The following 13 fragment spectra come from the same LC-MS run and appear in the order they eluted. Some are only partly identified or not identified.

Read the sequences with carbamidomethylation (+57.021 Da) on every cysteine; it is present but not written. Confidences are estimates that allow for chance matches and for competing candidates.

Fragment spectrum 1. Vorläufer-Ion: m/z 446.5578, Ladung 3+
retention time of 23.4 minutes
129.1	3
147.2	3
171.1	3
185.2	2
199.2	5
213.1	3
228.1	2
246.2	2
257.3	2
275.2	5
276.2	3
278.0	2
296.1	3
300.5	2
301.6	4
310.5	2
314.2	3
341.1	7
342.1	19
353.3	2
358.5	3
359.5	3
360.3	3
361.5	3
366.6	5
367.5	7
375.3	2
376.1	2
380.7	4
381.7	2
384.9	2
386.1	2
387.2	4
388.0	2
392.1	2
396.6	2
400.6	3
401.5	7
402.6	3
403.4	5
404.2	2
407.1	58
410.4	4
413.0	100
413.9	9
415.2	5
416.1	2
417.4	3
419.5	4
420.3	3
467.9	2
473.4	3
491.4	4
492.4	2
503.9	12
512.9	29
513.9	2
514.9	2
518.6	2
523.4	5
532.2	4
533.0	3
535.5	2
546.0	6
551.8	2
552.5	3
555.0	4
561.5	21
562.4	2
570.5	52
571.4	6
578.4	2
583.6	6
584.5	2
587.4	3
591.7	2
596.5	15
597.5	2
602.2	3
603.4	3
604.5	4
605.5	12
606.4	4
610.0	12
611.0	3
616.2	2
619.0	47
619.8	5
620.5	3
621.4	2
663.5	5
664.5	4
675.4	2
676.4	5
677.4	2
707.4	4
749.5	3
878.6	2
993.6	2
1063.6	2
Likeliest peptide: TPDFKEESEKK
Reliability: 98%
Could also be: nothing close
Fragment annotation: y1 = 147.2, a2 = 171.1, b2 = 199.2, y2 = 275.2, b3-H2O = 296.1, b3 = 314.2, y10-H2O+++ = 407.1, y10+++ = 413.0, y8-H2O++ = 503.9, y8++ = 512.9, y9-H2O++ = 561.5, y9++ = 570.5, b10++ = 596.5, y10-H2O++ = 610.0, y10++ = 619.0, y6 = 749.5, b9 = 1063.6

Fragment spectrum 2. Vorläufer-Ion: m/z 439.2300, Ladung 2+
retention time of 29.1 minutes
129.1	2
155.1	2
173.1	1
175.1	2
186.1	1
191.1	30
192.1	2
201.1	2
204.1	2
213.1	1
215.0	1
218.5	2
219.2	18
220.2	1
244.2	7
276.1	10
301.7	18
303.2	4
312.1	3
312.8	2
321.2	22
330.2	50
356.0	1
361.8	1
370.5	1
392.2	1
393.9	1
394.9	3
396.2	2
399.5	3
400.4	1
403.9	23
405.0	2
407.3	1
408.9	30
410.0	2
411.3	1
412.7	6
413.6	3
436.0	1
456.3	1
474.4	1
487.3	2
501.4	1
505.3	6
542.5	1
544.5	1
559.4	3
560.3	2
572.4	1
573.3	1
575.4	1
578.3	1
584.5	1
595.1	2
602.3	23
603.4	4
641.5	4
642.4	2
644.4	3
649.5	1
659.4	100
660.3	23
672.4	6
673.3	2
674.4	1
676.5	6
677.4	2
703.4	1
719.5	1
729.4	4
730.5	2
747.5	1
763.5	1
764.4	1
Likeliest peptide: AFGPTTQR
Reliability: 90%
Could also be: nothing close
Fragment annotation: y1 = 175.1, a2 = 191.1, b2 = 219.2, b3 = 276.1, y5++ = 301.7, y2 = 303.2, y6-H2O++ = 321.2, y6++ = 330.2, y7++ = 403.9, y4 = 505.3, y5 = 602.3, y5 isotope = 603.4, y6-H2O = 641.5, y6-H2O isotope = 642.4, y6 = 659.4, y6 isotope = 660.3

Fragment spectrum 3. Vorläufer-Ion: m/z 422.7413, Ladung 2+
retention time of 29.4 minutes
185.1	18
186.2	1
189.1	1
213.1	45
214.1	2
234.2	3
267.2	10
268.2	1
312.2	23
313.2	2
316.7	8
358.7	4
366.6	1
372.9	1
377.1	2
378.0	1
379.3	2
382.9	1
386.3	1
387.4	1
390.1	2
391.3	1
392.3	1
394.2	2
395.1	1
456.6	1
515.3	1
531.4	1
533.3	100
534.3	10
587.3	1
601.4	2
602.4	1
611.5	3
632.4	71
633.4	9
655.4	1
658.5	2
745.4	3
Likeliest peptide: VLVPSDSK
Reliability: 80%
Could also be: nothing close
Fragment annotation: a2 = 185.1, b2 = 213.1, y2 = 234.2, y5++ = 267.2, b3 = 312.2, y6++ = 316.7, y5 = 533.3, y5 isotope = 534.3, b6 = 611.5, y6 = 632.4, y6 isotope = 633.4, y7 = 745.4

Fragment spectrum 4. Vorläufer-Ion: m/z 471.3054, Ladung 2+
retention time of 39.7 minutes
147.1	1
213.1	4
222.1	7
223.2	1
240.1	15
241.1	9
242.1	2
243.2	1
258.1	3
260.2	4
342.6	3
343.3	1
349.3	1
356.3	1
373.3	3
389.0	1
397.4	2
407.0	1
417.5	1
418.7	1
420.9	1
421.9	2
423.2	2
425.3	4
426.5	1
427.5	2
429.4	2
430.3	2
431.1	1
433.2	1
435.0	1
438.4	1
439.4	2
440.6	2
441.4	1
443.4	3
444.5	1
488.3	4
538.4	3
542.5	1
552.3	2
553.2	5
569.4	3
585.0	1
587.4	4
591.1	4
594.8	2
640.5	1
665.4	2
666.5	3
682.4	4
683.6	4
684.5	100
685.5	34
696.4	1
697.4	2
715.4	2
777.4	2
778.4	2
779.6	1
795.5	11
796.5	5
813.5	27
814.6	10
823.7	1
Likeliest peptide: KEPTIILK
Reliability: 98%
Could also be: nothing close
Fragment annotation: b2-H2O = 240.1, b2 = 258.1, y2 = 260.2, y3 = 373.3, b4-NH3 = 439.4, y5 = 587.4, b6-NH3 = 665.4, y6-H2O = 666.5, b6 = 682.4, y6 = 684.5, y6 isotope = 685.5, b7-NH3 = 778.4, b7-NH3 isotope = 779.6, b7 = 795.5, y7 = 813.5, y7 isotope = 814.6

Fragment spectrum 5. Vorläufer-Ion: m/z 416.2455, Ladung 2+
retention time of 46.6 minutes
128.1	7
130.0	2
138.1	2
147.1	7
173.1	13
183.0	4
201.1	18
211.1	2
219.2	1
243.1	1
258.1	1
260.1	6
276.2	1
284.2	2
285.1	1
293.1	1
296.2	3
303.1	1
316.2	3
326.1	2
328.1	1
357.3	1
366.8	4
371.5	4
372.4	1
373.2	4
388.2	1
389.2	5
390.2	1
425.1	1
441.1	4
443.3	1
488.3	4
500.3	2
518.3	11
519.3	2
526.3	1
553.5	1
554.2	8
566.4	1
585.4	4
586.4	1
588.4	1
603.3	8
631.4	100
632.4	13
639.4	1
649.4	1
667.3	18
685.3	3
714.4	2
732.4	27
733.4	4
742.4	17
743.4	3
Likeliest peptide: VTLEIEK
Reliability: 95%
Could also be: nothing close
Fragment annotation: y1 = 147.1, a2 = 173.1, b2-H2O = 183.0, b2 = 201.1, b3-H2O = 296.2, y5++ = 316.2, y6++ = 366.8, y3 = 389.2, y3 isotope = 390.2, y4-H2O = 500.3, y4 = 518.3, y4 isotope = 519.3, y5 = 631.4, y5 isotope = 632.4, b6-H2O = 667.3, b6 = 685.3, y6-H2O = 714.4, y6 = 732.4, y6 isotope = 733.4

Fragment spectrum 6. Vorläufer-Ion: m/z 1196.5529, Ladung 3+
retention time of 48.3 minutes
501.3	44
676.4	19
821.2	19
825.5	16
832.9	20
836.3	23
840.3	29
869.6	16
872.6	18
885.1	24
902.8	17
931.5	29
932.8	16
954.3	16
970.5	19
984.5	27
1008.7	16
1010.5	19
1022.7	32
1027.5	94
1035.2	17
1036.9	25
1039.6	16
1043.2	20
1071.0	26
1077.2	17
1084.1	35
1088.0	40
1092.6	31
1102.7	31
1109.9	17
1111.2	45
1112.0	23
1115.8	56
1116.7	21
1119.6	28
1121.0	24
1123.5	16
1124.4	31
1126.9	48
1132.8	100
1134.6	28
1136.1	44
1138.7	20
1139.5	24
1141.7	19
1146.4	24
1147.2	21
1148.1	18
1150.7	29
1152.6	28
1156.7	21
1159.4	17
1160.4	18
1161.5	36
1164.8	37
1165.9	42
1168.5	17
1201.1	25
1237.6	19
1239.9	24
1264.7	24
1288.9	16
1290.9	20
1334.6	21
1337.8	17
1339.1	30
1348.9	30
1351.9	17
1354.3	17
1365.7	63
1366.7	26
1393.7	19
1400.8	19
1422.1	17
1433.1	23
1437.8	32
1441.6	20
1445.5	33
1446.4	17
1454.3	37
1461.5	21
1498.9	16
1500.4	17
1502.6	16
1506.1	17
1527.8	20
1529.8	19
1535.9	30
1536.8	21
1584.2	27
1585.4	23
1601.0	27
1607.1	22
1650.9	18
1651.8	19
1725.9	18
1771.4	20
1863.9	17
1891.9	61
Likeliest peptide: unassigned

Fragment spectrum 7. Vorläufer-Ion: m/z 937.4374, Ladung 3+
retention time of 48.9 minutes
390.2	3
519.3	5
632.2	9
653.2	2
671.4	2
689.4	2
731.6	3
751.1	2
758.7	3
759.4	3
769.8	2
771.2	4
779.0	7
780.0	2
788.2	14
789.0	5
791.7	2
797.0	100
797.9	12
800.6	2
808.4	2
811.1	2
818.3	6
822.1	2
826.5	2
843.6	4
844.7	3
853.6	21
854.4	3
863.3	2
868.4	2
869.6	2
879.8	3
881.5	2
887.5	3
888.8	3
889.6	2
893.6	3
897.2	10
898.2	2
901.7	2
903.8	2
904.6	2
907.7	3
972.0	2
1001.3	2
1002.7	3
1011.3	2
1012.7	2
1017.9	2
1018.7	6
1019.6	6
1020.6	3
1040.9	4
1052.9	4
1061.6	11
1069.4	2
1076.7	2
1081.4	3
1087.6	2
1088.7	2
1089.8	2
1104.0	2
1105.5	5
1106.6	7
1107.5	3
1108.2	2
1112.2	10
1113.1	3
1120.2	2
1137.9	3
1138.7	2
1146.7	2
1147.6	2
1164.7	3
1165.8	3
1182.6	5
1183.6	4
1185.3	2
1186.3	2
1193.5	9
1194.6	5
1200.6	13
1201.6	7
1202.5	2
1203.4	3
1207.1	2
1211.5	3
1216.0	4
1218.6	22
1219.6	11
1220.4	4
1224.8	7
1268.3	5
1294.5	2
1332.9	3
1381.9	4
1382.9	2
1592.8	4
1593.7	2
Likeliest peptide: unknown

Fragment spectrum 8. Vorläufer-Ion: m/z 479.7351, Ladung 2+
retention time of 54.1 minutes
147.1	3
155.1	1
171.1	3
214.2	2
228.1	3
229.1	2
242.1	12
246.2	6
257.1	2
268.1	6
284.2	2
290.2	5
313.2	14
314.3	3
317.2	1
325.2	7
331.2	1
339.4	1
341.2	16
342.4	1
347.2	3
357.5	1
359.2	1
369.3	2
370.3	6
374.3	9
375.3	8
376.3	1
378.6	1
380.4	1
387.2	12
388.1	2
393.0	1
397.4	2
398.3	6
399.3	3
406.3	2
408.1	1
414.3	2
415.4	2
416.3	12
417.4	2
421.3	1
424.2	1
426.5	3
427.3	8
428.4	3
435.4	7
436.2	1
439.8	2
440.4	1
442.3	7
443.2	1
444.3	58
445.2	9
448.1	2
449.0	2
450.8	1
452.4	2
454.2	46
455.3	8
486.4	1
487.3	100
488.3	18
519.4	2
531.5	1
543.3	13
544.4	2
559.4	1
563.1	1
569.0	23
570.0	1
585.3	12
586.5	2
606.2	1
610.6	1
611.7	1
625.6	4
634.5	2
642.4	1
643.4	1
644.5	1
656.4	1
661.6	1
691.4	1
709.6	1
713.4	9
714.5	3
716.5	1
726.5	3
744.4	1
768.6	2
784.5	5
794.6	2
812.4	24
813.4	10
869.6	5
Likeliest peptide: no confident match

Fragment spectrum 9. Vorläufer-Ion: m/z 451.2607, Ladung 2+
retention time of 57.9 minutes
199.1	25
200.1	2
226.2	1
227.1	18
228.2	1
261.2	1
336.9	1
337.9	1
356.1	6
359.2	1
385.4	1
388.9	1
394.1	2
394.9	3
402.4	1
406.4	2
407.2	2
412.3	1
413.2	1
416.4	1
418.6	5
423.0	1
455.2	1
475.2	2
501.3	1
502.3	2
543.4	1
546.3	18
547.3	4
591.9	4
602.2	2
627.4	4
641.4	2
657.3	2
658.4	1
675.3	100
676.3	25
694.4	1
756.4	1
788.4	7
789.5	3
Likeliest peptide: IIEVWNK
Reliability: 85%
Could also be: nothing close
Fragment annotation: a2 = 199.1, b2 = 227.1, b3 = 356.1, y6++ = 394.9, y4 = 546.3, y4 isotope = 547.3, b5 = 641.4, y5-H2O = 657.3, y5 = 675.3, y5 isotope = 676.3, y6 = 788.4, y6 isotope = 789.5

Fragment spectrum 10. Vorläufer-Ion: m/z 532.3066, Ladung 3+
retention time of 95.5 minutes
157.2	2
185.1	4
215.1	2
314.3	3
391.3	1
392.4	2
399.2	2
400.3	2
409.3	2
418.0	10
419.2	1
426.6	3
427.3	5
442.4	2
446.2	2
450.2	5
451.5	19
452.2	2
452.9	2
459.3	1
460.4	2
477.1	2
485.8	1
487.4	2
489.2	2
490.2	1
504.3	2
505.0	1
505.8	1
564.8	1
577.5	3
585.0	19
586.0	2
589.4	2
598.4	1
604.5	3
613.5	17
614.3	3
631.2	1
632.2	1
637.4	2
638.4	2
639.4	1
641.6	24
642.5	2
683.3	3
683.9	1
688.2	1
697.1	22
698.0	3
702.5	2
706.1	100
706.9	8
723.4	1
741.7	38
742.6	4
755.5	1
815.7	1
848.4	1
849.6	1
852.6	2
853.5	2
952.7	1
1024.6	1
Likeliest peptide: LAEISEHLLELISK
Reliability: 98%
Could also be: nothing close
Fragment annotation: b2 = 185.1, b3 = 314.3, b4 = 427.3, b9++ = 504.3, y10++ = 585.0, y5 = 589.4, y11++ = 641.6, y12-H2O++ = 697.1, y12++ = 706.1, y13++ = 741.7

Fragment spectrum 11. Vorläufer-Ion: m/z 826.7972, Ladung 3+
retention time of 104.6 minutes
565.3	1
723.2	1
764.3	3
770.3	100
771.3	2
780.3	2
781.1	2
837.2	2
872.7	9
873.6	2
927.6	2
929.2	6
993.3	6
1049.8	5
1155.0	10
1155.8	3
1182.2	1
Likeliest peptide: AVPLLQIALDNQSIQQAIESAKK
Reliability: 90%
Could also be: nothing close
Fragment annotation: y21+++ = 770.3, y15++ = 837.2, y16++ = 872.7, y17++ = 929.2, y18++ = 993.3, y19++ = 1049.8, y21++ = 1155.0

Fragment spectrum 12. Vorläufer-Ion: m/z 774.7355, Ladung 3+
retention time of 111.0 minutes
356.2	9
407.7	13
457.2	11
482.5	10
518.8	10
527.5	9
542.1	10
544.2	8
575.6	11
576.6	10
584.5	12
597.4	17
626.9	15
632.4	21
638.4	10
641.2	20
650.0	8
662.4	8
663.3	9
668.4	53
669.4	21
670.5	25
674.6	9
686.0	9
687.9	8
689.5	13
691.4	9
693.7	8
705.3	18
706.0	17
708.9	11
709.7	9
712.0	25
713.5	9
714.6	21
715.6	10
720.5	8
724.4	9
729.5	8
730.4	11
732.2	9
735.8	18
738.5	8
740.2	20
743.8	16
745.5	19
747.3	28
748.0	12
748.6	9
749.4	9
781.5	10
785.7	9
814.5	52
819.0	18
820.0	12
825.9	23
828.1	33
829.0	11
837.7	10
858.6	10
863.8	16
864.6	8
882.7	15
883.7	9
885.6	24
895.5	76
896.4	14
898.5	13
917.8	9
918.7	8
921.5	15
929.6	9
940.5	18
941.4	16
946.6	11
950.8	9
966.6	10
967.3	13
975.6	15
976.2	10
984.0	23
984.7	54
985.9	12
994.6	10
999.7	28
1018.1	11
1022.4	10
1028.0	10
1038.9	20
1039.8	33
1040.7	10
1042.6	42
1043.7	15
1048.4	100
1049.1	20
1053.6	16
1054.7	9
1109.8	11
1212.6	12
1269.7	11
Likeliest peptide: NLQSNFHLVNLFNLADFSTK
Reliability: 98%
Could also be: nothing close
Fragment annotation: b3 = 356.2, y4 = 482.5, b9++ = 527.5, b10++ = 584.5, y5 = 597.4, b11++ = 641.2, y6 = 668.4, y6 isotope = 669.4, b12++ = 714.6, y7 = 781.5, b14++ = 828.1, y8 = 895.5, y8 isotope = 896.4, y16++ = 940.5, y17++ = 984.0, b17++ = 994.6, y9 = 1042.6, y9 isotope = 1043.7, y18++ = 1048.4, b9 = 1053.6, b9 isotope = 1054.7, y11 = 1269.7

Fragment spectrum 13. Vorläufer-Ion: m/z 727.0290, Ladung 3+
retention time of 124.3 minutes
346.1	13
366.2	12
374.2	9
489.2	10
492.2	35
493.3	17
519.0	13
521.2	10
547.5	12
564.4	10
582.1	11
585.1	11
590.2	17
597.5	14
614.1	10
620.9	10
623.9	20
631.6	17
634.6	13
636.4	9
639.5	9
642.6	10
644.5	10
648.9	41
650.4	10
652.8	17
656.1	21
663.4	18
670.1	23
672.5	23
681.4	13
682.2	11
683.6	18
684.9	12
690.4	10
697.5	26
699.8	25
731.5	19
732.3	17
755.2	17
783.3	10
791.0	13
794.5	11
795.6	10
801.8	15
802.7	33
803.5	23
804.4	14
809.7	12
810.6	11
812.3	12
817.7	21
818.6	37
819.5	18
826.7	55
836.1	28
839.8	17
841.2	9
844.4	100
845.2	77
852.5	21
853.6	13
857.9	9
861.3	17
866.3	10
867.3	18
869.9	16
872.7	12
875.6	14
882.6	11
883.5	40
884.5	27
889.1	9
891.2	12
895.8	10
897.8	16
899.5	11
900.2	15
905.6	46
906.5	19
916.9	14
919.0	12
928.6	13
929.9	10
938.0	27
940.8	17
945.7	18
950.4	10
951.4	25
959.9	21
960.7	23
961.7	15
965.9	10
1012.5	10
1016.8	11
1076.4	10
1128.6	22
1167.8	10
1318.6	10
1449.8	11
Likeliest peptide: YSLQPFFEDFSSPFLNLK
Reliability: 98%
Could also be: nothing close
Fragment annotation: y3 = 374.2, b4 = 492.2, b9++ = 564.4, y5 = 634.6, y11++ = 648.9, b11++ = 681.4, y6 = 731.5, y7 = 818.6, y7 isotope = 819.5, y14++ = 844.4, b7 = 883.5, b7 isotope = 884.5, y8 = 905.6, y8 isotope = 906.5, b16++ = 960.7, b8 = 1012.5, y10 = 1167.8

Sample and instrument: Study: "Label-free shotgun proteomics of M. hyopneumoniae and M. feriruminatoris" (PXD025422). The study covers Mesomycoplasma hyopneumoniae 232 and Mycoplasma feriruminatoris. Recorded for this sample: strain: 232; material: cells; medium: Hayflick medium without glucose with 0.5% sodium pyruvate; time: 48 h growth. Proteins were cut into peptides with trypsin. Setup: LTQ Orbitrap Velos, CID. Fragment masses are of low resolution, good to about 0.5 m/z.